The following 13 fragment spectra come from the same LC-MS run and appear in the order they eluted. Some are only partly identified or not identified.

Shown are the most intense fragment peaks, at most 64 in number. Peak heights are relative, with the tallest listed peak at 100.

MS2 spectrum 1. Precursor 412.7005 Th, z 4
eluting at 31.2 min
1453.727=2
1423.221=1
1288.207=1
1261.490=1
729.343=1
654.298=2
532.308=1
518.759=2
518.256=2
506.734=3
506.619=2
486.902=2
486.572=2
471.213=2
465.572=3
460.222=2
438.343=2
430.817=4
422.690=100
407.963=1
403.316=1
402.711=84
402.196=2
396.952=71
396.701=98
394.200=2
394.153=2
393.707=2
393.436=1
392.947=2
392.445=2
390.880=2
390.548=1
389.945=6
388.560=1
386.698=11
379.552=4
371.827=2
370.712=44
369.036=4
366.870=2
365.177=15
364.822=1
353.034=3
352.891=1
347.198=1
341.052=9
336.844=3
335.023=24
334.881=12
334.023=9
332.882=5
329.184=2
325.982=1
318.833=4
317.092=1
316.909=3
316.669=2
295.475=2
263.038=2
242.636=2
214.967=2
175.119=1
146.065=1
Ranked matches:
#1 (ac)-MQRRDDPAARM(ox)SR 90%
Calculated mass: 1646.7729 Da | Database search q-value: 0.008 | Species: Homo sapiens
Labelled peaks: y1 175.119; y7^2+ 402.711; y8^2+ 460.222; b5 729.343; b5^2+ 365.177; b6^2+ 422.690; b7^2+ 471.213; b8^2+ 506.734; y7-CH4SO^2+ 370.712; y7-H2O^2+ 393.707; y7-NH3^2+ 394.200; a1 146.065; parent-CH4SO^4+ 396.701; parent-CH4SO^4+ isotope 396.952

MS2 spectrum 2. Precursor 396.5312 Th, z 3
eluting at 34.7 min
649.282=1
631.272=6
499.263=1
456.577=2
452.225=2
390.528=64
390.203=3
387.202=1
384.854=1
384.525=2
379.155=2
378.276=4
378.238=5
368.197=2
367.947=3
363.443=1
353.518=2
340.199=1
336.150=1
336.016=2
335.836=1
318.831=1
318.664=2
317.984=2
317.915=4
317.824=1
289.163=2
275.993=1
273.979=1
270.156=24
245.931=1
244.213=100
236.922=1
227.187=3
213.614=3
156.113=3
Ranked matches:
#1 EFKEDIHNR 90%
Calculated mass: 1186.5731 Da | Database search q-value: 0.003 | Species: Homo sapiens
Labelled peaks: y2 289.163; y3^2+ 213.614; y4^2+ 270.156; y8^3+ 353.518; b5 649.282; y5-H2O^2+ 318.664; b3-H2O 387.202; b5-H2O 631.272; parent-H2O^3+ 390.528

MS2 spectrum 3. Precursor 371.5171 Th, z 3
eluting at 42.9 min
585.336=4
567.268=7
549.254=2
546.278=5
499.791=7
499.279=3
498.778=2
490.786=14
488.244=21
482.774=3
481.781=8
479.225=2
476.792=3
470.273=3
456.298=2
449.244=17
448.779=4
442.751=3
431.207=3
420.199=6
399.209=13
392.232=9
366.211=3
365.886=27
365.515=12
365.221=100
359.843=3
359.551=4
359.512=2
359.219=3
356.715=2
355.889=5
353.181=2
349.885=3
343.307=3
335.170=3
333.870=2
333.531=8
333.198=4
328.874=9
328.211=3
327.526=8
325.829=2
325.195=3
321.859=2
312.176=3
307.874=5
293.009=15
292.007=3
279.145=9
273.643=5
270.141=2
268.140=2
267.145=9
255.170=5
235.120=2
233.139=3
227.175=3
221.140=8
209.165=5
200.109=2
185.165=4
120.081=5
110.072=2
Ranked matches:
#1 HPQGFFSHR 99%
Calculated mass: 1111.5312 Da | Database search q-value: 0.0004 | Species: Homo sapiens
Labelled peaks: y2 312.176; y3 399.209; y3^2+ 200.109; y4 546.278; y4^2+ 273.643; y8^2+ 488.244; y8^3+ 325.829; b2 235.120; b4 420.199; b5 567.268; y7-NH3^2+ 431.207; b5-H2O 549.254; parent-H2O^3+ 365.515; Imm-H 110.072; Imm-F 120.081

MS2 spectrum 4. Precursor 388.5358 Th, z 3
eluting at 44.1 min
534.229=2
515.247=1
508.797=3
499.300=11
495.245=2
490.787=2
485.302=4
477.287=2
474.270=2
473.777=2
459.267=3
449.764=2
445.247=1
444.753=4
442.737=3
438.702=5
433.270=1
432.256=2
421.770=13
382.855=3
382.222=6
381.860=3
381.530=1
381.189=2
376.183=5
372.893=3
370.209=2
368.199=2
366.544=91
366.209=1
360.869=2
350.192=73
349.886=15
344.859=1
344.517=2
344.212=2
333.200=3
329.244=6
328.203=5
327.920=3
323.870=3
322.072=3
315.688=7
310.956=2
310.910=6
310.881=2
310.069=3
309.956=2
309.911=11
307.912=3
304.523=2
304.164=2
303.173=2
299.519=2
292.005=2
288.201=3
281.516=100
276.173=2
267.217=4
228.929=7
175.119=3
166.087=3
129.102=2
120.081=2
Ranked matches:
#1 DFRDRGELR 90%
Calculated mass: 1162.5843 Da | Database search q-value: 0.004 | Species: Homo sapiens
Labelled peaks: y1 175.119; y2 288.201; y4 474.270; y5^2+ 315.688; y8^3+ 350.192; b4 534.229; b7^2+ 438.702; b8^2+ 495.245; y7-NH3^2+ 442.737; parent-NH3^3+ 382.855; Imm-F 120.081

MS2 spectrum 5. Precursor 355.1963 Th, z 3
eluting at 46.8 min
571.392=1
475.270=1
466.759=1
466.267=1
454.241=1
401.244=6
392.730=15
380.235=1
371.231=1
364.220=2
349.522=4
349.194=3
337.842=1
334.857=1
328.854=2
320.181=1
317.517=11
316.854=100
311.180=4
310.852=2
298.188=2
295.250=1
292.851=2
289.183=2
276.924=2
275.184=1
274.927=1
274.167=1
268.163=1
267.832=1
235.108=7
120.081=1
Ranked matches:
#1 DFGSRLRGR 60%
#2 none of these 40%
Labelled peaks: y7^2+ 401.244; y7^3+ 267.832; y8^3+ 316.854; y6-NH3^2+ 364.220; y7-NH3^2+ 392.730; y8-NH3^2+ 466.267; a2 235.108; parent-H2O^3+ 349.194; parent-NH3^3+ 349.522; Imm-F 120.081

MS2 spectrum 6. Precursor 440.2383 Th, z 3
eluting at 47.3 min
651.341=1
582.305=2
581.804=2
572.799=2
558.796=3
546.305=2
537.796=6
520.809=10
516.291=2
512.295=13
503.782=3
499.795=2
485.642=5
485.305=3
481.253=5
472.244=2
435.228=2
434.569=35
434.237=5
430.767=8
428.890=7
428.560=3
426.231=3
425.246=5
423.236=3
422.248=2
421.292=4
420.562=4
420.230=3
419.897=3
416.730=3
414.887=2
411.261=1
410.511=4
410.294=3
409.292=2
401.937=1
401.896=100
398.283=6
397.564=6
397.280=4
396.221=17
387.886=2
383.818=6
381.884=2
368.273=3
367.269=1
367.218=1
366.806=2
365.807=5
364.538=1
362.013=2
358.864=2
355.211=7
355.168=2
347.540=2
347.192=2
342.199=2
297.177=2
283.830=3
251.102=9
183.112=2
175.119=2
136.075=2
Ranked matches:
#1 DYYKRYRVR 80%
#2 none of these 20%
Labelled peaks: y1 175.119; y4^2+ 297.177; y7^2+ 520.809; y7^3+ 347.540; y8^3+ 401.896; b8^2+ 572.799; y6-NH3^2+ 430.767; y7-NH3^2+ 512.295; b5-NH3^2+ 355.168; a2 251.102; parent-H2O^3+ 434.237; parent-NH3^3+ 434.569; Imm-Y 136.075

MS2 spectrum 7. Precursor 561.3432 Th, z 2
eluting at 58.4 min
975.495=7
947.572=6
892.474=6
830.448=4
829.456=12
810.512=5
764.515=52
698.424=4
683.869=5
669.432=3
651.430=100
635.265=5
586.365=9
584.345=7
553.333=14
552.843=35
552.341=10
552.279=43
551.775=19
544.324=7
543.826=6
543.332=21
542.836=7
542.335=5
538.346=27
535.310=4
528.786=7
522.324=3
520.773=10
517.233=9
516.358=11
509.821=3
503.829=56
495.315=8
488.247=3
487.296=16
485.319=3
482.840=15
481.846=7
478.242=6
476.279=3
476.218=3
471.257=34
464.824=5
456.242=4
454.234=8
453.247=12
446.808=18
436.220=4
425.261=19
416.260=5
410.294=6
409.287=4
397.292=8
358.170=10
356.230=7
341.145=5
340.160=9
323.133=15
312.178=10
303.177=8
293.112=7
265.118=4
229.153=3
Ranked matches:
#1 DNKIIIIHR 99%
Calculated mass: 1120.6717 Da | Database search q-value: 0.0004 | Species: Homo sapiens
Labelled peaks: y2 312.178; y3 425.261; y4 538.346; y5 651.430; y6 764.515; y7^2+ 446.808; y8^2+ 503.829; b3 358.170; b4 471.257; b5 584.345; b7 810.512; b8 947.572; y8-NH3^2+ 495.315; b3-H2O 340.160; b3-NH3 341.145; b4-H2O 453.247; b4-NH3 454.234; parent-H2O^2+ 552.341; internal NKI 356.230

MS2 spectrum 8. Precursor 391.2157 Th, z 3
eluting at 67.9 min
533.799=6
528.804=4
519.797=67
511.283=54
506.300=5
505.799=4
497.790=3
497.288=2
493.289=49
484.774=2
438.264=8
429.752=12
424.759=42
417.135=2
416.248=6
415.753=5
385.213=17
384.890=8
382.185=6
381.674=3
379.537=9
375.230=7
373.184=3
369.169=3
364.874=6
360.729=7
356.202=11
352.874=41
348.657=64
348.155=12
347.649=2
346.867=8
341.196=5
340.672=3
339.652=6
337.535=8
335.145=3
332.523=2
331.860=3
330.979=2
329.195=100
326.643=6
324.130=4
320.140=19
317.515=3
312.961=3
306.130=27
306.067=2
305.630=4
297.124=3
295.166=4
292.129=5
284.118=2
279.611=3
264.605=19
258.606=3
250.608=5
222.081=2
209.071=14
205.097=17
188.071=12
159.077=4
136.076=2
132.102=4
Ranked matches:
#1 DAHQYLRLR 99%
Calculated mass: 1170.6258 Da | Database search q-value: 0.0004 | Species: Homo sapiens
Labelled peaks: y5^2+ 360.729; y6^2+ 424.759; y7^2+ 493.289; y7^3+ 329.195; y8^2+ 528.804; y8^3+ 352.874; b3 324.130; y6-NH3^2+ 416.248; y7-NH3^2+ 484.774; a2 159.077; parent-H2O^3+ 385.213; Imm-Y 136.076

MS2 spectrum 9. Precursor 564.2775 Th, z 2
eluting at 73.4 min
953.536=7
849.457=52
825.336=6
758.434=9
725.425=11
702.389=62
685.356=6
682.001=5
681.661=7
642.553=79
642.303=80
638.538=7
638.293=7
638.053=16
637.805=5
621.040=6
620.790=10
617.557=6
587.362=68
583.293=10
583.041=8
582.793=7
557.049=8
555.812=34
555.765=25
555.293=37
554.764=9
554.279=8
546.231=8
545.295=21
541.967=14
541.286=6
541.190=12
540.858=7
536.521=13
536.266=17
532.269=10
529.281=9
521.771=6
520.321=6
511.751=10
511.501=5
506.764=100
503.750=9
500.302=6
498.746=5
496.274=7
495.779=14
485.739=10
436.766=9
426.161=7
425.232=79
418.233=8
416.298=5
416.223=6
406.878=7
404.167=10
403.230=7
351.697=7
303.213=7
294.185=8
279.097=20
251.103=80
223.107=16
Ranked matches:
#1 DYFDGNLKR 99%
Calculated mass: 1126.5407 Da | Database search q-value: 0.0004 | Species: Homo sapiens
Labelled peaks: y2 303.213; y3 416.298; y5 587.362; y5^2+ 294.185; y6 702.389; y6^2+ 351.697; y7 849.457; y7^2+ 425.232; y8^2+ 506.764; b2 279.097; b3 426.161; b4 541.190; b7 825.336; y6-NH3 685.356; y7-H2O^2+ 416.223; a2 251.103; parent-NH3^2+ 555.765

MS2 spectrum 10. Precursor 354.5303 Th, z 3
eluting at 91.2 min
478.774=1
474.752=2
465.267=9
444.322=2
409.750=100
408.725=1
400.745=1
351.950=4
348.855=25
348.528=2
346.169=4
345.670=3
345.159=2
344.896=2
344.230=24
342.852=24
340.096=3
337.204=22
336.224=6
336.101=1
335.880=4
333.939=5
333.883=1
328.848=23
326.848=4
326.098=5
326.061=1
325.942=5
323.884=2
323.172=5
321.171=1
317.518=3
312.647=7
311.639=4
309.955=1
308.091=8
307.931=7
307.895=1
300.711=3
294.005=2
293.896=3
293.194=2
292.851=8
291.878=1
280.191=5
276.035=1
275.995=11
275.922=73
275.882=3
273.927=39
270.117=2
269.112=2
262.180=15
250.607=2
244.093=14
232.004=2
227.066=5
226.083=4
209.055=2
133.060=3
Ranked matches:
#1 DQMSRLAKL 99%
Calculated mass: 1060.5699 Da | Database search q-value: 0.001 | Species: Homo sapiens
Labelled peaks: y4 444.322; y5^2+ 300.711; y6^2+ 344.230; y7^2+ 409.750; b2 244.093; y7-H2O^2+ 400.745; y8-NH3^2+ 465.267; b2-H2O 226.083; b2-NH3 227.066; parent-H2O^3+ 348.528; parent-NH3^3+ 348.855

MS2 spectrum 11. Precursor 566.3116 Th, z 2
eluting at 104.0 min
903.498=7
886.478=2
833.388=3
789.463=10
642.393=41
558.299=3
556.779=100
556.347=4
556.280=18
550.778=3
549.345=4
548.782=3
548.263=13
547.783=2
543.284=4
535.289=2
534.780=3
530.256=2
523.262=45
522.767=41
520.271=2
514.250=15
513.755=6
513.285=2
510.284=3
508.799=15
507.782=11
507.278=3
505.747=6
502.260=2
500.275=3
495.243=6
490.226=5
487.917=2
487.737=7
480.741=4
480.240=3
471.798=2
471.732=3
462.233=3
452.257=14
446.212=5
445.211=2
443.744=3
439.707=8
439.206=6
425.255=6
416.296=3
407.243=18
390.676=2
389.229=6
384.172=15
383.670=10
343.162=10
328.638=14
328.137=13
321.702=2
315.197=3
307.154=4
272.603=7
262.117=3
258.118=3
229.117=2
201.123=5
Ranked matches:
#1 DLNFPEIKR 99%
Calculated mass: 1130.6084 Da | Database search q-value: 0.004 | Species: Homo sapiens
Labelled peaks: y3 416.296; y5 642.393; y5^2+ 321.702; y6 789.463; y7 903.498; y7^2+ 452.257; y8^2+ 508.799; b2 229.117; b3 343.162; b4 490.226; y7-NH3 886.478; y7-NH3^2+ 443.744; a2 201.123; a4 462.233

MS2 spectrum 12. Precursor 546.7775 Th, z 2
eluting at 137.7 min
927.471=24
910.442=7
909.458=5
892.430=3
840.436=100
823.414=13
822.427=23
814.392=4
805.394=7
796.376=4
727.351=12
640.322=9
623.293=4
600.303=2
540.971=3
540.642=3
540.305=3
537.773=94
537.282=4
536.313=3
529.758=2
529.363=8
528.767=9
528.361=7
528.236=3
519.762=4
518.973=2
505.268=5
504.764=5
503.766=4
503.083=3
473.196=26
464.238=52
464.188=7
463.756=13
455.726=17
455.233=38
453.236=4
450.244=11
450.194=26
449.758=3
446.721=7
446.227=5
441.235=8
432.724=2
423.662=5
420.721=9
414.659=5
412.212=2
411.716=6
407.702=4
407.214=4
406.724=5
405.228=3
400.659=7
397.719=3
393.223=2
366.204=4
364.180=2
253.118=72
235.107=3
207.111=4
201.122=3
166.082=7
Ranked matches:
#1 QLHNFSISF 99%
Calculated mass: 1091.5400 Da | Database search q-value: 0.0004 | Species: Homo sapiens
Labelled peaks: y2 253.118; y3 366.204; y4 453.236; y5 600.303; b5 640.322; b6 727.351; b6^2+ 364.180; b7 840.436; b7^2+ 420.721; b8 927.471; b8^2+ 464.238; y2-H2O 235.107; b5-NH3 623.293; b7-H2O 822.427; b7-NH3 823.414; b7-H2O^2+ 411.716; b7-NH3^2+ 412.212; b8-H2O 909.458; b8-NH3 910.442; b8-H2O^2+ 455.233; b8-NH3^2+ 455.726; parent-H2O^2+ 537.773; internal SI 201.122

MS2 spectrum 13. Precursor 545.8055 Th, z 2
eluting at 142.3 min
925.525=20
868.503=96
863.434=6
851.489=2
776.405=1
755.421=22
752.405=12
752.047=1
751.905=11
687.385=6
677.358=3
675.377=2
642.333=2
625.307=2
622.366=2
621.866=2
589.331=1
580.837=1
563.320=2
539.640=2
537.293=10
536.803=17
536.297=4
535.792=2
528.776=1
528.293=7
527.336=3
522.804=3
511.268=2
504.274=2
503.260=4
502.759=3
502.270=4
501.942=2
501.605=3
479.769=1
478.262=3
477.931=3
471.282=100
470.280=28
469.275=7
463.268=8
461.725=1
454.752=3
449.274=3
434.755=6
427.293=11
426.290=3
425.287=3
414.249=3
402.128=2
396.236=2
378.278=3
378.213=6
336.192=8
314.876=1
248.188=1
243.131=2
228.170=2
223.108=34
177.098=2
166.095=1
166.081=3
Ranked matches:
#1 KVWNNLIGF 99%
Calculated mass: 1089.5971 Da | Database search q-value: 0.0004 | Species: Homo sapiens
Labelled peaks: y2 223.108; y3 336.192; y4 449.274; y5 563.320; y6 677.358; y7 863.434; b2 228.170; b3 414.249; b4 528.293; b5 642.333; b6 755.421; b6^2+ 378.213; b7 868.503; b7^2+ 434.755; b8 925.525; b8^2+ 463.268; b3-H2O 396.236; b4-NH3 511.268; b5-NH3 625.307; b8-NH3^2+ 454.752; parent-H2O^2+ 536.803; parent-NH3^2+ 537.293

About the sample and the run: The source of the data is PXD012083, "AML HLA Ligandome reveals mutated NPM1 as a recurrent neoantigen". The material is from Homo sapiens. Recorded for this sample: material: peripheral blood mononuclear cells; clinical group: acute myeloid leukemia; extract: HLA-bound peptides (immunoprecipitation). No protease was used to prepare these peptides. For these spectra the fragmentation method was CID.